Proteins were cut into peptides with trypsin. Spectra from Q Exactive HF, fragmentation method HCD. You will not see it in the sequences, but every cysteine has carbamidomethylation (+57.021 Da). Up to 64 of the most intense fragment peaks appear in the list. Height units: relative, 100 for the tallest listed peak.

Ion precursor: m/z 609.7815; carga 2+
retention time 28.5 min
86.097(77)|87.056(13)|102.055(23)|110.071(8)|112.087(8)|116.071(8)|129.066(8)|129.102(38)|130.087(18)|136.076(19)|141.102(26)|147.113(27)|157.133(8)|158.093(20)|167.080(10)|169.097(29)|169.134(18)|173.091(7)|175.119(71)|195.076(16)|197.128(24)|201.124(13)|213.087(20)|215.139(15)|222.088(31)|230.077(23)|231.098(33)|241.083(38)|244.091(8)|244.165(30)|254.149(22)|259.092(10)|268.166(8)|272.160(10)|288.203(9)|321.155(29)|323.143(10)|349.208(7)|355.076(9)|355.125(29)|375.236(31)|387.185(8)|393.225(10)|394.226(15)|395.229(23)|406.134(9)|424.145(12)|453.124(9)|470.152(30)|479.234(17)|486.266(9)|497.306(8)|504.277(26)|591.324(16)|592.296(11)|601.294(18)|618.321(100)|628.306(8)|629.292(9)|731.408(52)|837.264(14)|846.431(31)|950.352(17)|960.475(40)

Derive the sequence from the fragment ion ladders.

The 2+ precursor ion, m/z 609.7815, has neutral mass 1217.548 Da.

The y ions, taken from the C-terminus, build up from water plus a proton (19.018):
y1 175.119: +156.101 = R
y2 288.203: +113.084 = L/I
y3 375.236: +87.033 = S
y4 504.277: +129.041 = E
y5 618.321: +114.044 = N
y6 731.408: +113.087 = L/I
y7 846.431: +115.023 = D
y8 960.475: +114.044 = N
Gap between the last y ion and the whole peptide (MH+): 258.08 = a mass that would fit E + E

Partial sequence: [258.08 Da]NDLNESLR. L stands for leucine or isoleucine, which have the same mass.

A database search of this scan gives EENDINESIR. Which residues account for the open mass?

- EE: calculated 258.085, observed 258.08
Its calculated mass is 1217.552 Da, and the precursor gives 1217.548.

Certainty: high, 99%
Labelled peaks:
86.097: Imm-L/I
87.056: Imm-N
102.055: a1
112.087: Imm-R-NH3
158.093: y1-NH3
175.119: y1
201.124: internal SI
230.077: internal ND
231.098: a2
241.083: b2-H2O
244.091: internal EN
259.092: b2
288.203: y2
355.125: b3-H2O
375.236: y3
470.152: b4-H2O
486.266: y4-H2O
504.277: y4
601.294: y5-NH3
618.321: y5
731.408: y6
846.431: y7
960.475: y8